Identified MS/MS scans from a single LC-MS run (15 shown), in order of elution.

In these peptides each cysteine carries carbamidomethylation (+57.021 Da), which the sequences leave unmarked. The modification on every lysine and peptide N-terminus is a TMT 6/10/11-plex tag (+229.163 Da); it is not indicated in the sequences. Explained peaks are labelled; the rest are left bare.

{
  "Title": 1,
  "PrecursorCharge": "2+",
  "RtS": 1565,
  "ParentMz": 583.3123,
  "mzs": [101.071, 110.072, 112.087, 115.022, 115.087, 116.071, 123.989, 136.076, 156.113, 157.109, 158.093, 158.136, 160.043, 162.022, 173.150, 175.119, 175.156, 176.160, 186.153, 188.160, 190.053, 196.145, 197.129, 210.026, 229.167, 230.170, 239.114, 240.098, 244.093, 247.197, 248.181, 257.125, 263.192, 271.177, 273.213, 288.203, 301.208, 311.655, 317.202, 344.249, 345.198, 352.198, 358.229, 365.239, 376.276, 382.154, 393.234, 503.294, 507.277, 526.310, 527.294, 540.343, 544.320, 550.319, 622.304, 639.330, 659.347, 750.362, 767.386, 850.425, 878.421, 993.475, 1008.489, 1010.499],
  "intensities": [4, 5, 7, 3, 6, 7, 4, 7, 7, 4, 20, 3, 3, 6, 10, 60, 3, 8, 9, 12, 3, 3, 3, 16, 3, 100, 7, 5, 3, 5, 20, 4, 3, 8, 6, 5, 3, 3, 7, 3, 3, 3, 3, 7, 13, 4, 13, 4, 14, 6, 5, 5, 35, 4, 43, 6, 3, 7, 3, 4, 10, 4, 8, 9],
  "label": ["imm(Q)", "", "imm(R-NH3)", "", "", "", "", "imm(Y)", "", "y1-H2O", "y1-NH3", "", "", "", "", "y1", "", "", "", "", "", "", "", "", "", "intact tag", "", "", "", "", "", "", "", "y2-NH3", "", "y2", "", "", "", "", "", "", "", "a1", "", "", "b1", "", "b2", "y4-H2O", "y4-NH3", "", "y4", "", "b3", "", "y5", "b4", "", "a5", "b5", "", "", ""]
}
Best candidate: YNDQQIR
Confidence in the match: high
Elemental formula: C47[13C]4H81N14[15N]O16
Monoisotopic mass: 1164.6090 Da
Organism: Emiliania huxleyi
Neutral mass: 1164.610 Da
Order taken from the database: none

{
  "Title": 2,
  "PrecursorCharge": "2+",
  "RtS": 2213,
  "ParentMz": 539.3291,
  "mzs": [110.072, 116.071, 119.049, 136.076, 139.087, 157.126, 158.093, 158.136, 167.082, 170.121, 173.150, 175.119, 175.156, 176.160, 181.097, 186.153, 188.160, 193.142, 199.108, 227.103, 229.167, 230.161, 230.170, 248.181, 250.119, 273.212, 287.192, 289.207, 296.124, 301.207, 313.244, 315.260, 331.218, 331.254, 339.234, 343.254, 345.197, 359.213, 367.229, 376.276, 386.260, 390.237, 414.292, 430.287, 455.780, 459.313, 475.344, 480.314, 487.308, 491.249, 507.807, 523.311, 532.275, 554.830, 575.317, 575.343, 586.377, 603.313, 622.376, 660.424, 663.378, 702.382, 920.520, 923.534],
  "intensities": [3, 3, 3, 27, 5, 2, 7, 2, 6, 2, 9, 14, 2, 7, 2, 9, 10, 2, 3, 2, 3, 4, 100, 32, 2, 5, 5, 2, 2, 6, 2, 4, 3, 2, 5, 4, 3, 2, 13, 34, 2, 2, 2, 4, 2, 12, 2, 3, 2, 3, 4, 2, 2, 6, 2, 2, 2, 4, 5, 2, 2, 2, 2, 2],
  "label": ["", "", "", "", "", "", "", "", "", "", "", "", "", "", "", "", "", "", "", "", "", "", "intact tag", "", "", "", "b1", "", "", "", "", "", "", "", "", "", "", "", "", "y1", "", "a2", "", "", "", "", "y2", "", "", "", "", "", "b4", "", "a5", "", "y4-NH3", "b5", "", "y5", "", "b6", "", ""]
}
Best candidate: GMGGAVK
Confidence in the match: fairly high
Elemental formula: C41[13C]8H86N10[15N]2O12S
Monoisotopic mass: 1076.6418 Da
Neutral mass: 1076.644 Da
Order taken from the database: none

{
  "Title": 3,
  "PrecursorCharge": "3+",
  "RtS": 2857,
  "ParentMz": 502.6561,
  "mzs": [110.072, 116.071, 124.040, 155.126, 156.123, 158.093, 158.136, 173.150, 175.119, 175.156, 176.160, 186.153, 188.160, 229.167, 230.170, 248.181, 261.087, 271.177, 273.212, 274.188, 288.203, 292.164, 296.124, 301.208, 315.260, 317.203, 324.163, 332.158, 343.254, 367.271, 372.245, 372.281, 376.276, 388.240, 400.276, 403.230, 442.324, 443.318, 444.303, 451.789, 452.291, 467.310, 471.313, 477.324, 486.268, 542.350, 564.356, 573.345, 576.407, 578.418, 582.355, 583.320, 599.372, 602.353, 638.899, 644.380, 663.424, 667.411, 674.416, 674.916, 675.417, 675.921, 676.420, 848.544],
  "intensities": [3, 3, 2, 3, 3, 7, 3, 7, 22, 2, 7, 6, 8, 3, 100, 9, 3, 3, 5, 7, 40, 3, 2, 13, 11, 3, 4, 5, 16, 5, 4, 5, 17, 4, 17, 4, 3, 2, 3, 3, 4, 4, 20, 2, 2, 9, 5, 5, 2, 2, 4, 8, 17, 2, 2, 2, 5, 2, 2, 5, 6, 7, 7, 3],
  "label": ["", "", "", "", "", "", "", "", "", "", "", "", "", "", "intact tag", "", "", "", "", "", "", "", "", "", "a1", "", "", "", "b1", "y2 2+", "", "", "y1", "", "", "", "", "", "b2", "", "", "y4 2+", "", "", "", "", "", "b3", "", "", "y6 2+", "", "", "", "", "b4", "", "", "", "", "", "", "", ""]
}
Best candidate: LTEAEKK
Confidence in the match: fairly high
Elemental formula: C59[13C]12H123N12[15N]3O19
Monoisotopic mass: 1504.9433 Da
Neutral mass: 1504.946 Da
Order taken from the database: none

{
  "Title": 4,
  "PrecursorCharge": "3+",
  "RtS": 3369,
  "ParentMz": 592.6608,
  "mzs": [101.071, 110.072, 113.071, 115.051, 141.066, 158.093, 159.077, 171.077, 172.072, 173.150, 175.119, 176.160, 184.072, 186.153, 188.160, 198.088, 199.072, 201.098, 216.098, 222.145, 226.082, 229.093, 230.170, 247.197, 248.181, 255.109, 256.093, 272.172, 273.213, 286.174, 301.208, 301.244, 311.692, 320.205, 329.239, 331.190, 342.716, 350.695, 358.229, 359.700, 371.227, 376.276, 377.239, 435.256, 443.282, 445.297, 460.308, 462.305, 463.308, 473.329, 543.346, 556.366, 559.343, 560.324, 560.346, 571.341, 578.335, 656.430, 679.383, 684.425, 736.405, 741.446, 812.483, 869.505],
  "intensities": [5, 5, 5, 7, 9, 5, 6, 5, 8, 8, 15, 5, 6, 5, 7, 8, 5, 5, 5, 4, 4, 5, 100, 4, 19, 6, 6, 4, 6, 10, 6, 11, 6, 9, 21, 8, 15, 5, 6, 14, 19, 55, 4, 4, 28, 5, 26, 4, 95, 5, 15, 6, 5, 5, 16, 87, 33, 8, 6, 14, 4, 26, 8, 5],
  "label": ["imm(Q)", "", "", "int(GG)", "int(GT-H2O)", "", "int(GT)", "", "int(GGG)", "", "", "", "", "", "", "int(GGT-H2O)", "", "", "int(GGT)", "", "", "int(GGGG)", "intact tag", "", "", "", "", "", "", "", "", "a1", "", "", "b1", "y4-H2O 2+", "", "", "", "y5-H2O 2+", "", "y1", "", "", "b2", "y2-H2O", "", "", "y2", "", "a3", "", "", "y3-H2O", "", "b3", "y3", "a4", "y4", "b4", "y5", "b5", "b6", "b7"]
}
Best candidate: VNQLGAGGGGGTDSK
Confidence in the match: high
Elemental formula: C68[13C]8H128N20[15N]2O26
Monoisotopic mass: 1774.9579 Da
Organism: Emiliania huxleyi
Neutral mass: 1774.961 Da
Order taken from the database: none

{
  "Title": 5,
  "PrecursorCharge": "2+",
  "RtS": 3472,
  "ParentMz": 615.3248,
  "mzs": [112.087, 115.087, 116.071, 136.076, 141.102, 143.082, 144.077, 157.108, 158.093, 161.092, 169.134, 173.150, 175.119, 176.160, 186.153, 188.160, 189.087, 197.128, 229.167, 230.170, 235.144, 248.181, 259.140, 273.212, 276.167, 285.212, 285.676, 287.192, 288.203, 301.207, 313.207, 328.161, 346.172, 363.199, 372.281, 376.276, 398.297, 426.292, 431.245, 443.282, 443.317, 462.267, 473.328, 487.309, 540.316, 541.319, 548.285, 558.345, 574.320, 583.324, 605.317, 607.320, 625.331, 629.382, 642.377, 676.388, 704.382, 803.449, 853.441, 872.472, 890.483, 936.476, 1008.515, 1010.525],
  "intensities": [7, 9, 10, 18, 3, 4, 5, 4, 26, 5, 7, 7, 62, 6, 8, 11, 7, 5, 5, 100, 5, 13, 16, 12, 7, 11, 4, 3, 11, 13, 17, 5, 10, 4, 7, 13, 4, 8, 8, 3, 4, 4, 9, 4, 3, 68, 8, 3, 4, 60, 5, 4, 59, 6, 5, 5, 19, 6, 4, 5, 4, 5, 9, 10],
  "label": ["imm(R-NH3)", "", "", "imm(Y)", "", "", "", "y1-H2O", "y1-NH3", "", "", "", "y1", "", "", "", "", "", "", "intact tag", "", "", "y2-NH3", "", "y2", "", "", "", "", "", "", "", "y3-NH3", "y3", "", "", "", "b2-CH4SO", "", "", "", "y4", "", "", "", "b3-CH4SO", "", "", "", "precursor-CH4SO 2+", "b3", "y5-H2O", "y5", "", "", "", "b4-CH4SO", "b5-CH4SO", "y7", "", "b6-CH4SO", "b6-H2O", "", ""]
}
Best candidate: M[Oxidation]LDYVSTR
Confidence in the match: high
Elemental formula: C50[13C]4H89N12[15N]O17S
Monoisotopic mass: 1228.6325 Da
Neutral mass: 1228.635 Da
Order taken from the database: L2-D3

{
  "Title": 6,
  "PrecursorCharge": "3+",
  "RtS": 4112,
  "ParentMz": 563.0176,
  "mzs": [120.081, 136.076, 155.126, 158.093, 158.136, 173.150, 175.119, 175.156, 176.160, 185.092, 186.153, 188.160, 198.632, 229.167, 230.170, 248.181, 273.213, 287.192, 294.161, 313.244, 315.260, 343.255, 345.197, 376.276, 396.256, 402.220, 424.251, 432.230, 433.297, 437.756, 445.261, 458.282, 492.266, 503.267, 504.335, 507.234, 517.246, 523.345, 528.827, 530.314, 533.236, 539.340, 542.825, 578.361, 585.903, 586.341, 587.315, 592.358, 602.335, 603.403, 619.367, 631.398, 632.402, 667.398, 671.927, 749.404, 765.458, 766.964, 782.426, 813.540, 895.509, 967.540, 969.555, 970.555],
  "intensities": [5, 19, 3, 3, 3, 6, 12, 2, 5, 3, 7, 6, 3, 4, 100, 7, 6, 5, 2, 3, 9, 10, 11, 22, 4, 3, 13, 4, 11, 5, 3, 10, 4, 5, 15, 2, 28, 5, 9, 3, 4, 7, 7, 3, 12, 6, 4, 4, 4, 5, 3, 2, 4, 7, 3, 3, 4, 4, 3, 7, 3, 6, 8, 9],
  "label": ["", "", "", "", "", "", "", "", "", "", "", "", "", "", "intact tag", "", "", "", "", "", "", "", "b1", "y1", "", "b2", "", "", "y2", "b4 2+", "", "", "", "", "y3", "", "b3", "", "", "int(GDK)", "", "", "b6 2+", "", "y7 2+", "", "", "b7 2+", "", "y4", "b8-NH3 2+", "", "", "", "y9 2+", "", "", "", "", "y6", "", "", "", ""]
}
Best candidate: DGDKPLVAGK
Confidence in the match: high
Elemental formula: C67[13C]12H134N15[15N]3O21
Monoisotopic mass: 1686.0285 Da
Organism: Emiliania huxleyi
Neutral mass: 1686.031 Da
Order taken from the database: P5-L6

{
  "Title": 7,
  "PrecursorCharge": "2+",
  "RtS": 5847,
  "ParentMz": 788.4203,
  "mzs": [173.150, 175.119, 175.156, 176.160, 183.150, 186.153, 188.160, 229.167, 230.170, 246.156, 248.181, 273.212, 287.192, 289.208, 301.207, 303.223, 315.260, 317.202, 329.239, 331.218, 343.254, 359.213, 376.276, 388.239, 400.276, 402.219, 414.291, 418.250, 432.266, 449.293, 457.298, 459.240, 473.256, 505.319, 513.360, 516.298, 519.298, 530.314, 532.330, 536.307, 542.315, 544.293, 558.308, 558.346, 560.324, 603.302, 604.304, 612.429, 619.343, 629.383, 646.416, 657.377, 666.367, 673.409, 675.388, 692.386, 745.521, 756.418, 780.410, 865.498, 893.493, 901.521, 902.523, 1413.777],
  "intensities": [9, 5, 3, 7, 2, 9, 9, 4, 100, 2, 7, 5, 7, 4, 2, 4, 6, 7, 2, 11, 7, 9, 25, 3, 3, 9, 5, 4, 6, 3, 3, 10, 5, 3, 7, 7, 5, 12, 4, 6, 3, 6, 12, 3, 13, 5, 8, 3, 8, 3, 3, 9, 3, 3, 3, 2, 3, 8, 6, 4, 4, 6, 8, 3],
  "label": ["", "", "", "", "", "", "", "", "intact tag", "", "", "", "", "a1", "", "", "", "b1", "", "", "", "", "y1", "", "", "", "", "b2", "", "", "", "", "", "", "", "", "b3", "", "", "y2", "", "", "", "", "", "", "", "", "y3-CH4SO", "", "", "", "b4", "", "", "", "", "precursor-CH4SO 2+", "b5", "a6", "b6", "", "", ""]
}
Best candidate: STTFNIM[Oxidation]CK
Confidence in the match: fairly high
Elemental formula: C62[13C]8H116N14[15N]2O20S2
Monoisotopic mass: 1574.8202 Da
Neutral mass: 1574.826 Da
Order taken from the database: none

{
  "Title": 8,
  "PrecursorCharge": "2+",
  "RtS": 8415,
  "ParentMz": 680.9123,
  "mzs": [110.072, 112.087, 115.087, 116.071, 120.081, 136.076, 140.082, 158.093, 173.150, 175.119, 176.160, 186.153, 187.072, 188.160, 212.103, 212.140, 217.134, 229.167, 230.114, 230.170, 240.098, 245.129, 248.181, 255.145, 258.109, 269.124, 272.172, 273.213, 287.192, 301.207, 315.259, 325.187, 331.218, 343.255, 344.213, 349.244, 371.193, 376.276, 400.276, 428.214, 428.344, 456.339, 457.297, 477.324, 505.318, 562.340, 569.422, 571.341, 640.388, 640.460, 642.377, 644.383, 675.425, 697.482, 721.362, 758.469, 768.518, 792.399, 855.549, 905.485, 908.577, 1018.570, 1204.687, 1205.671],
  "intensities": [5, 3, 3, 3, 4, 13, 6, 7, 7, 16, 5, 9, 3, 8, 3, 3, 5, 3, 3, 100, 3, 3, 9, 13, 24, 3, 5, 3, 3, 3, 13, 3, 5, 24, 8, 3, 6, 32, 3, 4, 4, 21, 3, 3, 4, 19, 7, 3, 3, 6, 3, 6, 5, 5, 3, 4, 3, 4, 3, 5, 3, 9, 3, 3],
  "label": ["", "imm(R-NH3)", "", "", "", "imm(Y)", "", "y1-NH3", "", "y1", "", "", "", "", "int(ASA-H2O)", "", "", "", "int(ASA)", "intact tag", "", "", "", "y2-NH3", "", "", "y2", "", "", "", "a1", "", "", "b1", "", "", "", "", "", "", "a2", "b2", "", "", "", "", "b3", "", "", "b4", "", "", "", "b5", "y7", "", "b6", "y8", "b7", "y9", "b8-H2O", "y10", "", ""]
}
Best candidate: LLIAGASAYPR
Confidence in the match: high
Elemental formula: C60[13C]4H106N15[15N]O16
Monoisotopic mass: 1359.8077 Da
Neutral mass: 1359.810 Da
Order taken from the database: A8-Y9

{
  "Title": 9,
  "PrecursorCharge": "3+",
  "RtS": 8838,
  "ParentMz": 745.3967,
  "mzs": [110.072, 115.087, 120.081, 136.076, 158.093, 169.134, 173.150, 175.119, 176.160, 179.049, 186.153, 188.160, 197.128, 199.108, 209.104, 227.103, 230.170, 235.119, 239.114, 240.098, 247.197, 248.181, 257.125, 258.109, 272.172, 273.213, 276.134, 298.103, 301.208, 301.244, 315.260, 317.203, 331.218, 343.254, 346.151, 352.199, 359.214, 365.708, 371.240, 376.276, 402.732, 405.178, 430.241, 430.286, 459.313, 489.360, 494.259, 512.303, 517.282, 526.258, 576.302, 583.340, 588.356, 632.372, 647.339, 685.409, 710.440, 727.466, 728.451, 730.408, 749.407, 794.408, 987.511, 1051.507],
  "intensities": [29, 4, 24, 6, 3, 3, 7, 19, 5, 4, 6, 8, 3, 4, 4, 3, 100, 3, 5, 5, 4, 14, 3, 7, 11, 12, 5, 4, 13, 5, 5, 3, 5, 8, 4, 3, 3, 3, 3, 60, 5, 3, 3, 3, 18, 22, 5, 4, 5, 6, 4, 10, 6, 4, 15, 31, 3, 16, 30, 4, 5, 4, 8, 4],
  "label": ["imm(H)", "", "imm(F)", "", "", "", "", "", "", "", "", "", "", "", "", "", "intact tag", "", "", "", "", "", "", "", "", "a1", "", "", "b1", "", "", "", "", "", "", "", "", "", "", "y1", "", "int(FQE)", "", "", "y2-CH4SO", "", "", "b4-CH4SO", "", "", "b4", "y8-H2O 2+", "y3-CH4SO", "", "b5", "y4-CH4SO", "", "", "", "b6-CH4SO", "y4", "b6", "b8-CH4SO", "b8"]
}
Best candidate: AM[Oxidation]GAAFQELLAHPEM[Oxidation]K
Confidence in the match: fairly high
Elemental formula: C93[13C]8H162N22[15N]2O28S2
Monoisotopic mass: 2233.1641 Da
Neutral mass: 2233.168 Da
Order taken from the database: M2-A4, Q7-E8, L9-H12, P13-M15

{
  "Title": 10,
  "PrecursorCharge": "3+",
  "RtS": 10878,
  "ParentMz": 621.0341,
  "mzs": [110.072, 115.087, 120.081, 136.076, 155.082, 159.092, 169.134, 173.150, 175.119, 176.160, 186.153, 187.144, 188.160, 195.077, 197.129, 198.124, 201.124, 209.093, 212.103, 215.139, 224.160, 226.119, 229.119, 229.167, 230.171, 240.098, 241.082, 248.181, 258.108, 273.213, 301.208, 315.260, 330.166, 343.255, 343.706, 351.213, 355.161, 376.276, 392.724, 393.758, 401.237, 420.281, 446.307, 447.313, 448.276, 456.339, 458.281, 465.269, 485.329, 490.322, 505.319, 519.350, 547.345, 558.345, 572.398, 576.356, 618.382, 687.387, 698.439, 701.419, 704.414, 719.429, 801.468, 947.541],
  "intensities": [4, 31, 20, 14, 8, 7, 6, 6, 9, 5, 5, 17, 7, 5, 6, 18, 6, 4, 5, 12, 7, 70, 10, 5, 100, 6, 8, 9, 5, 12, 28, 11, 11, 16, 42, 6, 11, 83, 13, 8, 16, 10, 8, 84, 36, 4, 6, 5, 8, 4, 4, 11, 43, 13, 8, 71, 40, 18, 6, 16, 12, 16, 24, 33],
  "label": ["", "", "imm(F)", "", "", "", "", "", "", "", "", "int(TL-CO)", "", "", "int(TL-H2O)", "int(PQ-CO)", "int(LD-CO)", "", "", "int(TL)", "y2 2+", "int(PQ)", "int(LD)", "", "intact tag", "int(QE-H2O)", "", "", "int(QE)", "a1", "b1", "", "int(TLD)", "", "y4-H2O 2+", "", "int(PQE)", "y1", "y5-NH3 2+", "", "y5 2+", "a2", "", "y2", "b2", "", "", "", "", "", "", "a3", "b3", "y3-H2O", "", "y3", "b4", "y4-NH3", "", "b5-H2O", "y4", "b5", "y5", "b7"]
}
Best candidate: AFVATLDIPQEAK
Confidence in the match: high
Elemental formula: C80[13C]8H143N17[15N]2O24
Monoisotopic mass: 1860.0762 Da
Organism: Emiliania huxleyi
Neutral mass: 1860.080 Da
Order taken from the database: L6-D7

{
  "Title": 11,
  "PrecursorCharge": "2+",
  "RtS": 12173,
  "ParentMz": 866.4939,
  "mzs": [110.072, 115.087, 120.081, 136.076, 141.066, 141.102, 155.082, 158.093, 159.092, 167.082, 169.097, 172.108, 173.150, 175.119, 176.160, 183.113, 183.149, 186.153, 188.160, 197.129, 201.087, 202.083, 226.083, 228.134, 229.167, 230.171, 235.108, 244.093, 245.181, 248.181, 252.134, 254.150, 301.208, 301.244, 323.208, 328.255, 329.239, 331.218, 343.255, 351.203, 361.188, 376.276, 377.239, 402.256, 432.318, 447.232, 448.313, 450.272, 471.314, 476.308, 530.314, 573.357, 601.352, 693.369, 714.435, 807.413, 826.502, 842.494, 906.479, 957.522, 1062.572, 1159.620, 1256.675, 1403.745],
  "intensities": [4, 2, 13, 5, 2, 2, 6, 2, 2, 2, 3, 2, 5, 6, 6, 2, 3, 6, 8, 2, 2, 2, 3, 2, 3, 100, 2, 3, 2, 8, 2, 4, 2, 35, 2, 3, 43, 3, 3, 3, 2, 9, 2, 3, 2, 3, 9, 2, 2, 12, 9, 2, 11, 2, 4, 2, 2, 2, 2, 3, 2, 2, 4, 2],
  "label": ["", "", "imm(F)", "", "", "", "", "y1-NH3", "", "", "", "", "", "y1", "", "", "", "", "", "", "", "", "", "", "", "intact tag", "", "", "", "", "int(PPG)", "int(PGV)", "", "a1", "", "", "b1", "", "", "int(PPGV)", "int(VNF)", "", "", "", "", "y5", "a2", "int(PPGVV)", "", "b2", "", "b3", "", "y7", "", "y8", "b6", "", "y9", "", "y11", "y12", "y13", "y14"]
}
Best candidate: VFPPGVVNFVSGAGR
Confidence in the match: high
Elemental formula: C78[13C]4H127N20[15N]O20
Monoisotopic mass: 1730.9671 Da
Organism: Emiliania huxleyi
Neutral mass: 1730.973 Da
Order taken from the database: G5-V6, F9-V10, S11-G14

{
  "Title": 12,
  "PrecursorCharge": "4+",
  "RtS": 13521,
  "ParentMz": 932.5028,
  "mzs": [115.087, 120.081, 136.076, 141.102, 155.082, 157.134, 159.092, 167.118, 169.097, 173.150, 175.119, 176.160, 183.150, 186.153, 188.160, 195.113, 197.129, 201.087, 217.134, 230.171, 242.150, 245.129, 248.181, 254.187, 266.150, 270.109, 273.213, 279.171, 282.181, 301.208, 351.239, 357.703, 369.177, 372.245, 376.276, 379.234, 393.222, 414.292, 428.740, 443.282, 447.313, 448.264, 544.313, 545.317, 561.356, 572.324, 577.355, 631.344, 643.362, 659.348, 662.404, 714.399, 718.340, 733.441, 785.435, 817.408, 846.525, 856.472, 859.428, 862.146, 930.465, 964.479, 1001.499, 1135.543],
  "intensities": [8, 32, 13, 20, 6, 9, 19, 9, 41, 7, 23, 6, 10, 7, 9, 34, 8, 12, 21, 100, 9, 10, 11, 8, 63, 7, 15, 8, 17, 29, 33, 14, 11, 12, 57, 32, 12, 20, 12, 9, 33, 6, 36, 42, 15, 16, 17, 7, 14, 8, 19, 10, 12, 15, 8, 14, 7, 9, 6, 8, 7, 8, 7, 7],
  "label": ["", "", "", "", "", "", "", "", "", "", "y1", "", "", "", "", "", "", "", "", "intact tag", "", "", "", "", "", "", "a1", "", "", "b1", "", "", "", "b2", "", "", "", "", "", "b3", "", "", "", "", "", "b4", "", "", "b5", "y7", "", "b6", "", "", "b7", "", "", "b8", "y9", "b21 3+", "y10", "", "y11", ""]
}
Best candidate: AAAEAAAAAEAAAKEEAAKAEAAAAAEAAAAAER
Confidence in the match: fairly high
Elemental formula: C149[13C]12H267N42[15N]3O55
Monoisotopic mass: 3725.9793 Da
Organism: Emiliania huxleyi
Neutral mass: 3725.982 Da
Order taken from the database: A9-E21, A26-E27, A28-E33

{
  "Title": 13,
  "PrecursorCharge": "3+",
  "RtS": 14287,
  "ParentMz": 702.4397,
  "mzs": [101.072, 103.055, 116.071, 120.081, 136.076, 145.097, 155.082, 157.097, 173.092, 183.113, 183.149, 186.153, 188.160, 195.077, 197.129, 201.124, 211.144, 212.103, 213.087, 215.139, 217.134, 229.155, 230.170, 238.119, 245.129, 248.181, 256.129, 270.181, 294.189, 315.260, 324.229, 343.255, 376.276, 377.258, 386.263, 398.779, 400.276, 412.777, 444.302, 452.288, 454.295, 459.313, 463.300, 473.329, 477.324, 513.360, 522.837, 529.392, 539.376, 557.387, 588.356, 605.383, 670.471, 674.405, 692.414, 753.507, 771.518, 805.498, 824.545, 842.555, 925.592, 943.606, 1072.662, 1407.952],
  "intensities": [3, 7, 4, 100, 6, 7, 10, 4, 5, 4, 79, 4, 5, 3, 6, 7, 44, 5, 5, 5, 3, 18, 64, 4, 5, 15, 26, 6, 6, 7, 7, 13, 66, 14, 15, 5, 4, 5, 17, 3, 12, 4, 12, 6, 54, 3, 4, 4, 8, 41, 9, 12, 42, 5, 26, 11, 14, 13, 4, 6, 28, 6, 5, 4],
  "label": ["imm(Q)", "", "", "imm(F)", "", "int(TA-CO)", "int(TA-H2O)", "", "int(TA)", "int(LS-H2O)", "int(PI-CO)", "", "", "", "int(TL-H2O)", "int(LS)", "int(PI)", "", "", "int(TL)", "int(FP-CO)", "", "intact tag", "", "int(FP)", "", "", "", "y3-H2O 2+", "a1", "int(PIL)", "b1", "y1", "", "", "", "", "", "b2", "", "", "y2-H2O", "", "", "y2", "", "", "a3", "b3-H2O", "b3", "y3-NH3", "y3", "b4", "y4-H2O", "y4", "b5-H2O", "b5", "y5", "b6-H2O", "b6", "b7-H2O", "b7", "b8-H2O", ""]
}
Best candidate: LTLLTATFPILSQTK
Confidence in the match: high
Elemental formula: C93[13C]8H171N19[15N]2O26
Monoisotopic mass: 2104.2913 Da
Organism: Emiliania huxleyi
Neutral mass: 2104.297 Da
Order taken from the database: F8-I10

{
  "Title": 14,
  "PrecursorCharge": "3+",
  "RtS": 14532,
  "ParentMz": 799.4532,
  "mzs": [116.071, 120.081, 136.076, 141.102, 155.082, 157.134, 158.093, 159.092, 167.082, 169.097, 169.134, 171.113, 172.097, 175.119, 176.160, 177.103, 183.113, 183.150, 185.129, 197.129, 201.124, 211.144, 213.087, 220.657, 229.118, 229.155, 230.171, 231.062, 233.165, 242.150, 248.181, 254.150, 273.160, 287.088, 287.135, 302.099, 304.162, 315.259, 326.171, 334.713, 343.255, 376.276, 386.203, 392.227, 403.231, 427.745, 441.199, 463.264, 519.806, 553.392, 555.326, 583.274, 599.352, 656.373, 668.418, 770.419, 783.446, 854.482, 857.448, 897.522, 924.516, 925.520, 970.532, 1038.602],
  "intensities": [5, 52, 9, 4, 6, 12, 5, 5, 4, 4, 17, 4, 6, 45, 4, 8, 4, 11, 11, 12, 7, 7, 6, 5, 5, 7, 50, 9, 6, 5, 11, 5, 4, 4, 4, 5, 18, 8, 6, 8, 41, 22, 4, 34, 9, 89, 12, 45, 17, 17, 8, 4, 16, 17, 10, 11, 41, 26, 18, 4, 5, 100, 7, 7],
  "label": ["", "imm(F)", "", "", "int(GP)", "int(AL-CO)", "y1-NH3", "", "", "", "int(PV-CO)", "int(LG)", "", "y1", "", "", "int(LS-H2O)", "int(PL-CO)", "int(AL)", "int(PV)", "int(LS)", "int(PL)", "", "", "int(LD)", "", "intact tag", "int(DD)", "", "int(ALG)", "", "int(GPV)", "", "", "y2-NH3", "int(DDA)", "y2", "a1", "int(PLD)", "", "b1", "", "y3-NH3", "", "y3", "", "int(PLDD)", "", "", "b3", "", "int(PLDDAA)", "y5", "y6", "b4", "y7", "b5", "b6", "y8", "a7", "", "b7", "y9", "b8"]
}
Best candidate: IPLDDAALALGFLSNGPVVER
Confidence in the match: high
Elemental formula: C106[13C]4H179N26[15N]O32
Monoisotopic mass: 2395.3314 Da
Organism: Emiliania huxleyi
Neutral mass: 2395.338 Da
Order taken from the database: P2-L3, A9-F12, P17-V18

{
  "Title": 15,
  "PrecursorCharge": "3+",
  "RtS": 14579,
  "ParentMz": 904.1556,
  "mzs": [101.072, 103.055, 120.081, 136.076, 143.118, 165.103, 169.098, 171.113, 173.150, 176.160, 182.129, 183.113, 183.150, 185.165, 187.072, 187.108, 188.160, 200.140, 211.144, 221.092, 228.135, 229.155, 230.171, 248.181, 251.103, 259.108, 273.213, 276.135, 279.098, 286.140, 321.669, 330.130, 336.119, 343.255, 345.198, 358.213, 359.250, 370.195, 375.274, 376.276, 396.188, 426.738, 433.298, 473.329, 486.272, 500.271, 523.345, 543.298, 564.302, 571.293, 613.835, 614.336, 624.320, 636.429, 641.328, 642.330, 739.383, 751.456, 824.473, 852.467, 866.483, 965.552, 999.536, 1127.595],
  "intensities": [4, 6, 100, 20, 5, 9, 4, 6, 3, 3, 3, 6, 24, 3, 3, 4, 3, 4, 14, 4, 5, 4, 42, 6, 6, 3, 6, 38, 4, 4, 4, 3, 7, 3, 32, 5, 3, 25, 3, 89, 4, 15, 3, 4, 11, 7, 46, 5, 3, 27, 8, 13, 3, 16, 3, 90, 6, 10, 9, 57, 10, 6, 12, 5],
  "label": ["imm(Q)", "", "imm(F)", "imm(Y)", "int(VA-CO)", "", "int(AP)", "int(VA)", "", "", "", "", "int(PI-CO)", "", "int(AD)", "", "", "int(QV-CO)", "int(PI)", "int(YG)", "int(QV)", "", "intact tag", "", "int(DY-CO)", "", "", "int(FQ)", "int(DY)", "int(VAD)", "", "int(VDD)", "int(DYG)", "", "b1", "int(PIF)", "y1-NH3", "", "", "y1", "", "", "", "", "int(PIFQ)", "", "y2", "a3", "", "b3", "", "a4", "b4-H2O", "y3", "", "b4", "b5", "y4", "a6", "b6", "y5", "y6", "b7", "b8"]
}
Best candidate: DPEAPIFQVADYGLVDDLFK
Confidence in the match: high
Elemental formula: C121[13C]8H194N24[15N]2O37
Monoisotopic mass: 2709.4307 Da
Organism: Emiliania huxleyi
Neutral mass: 2709.445 Da
Order taken from the database: P2-E3, V9-L14

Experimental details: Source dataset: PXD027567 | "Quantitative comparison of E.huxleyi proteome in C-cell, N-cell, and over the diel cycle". Source species: Emiliania huxleyi. Protein cleavage by trypsin. Fragmentation: HCD; instrument: Q Exactive HF.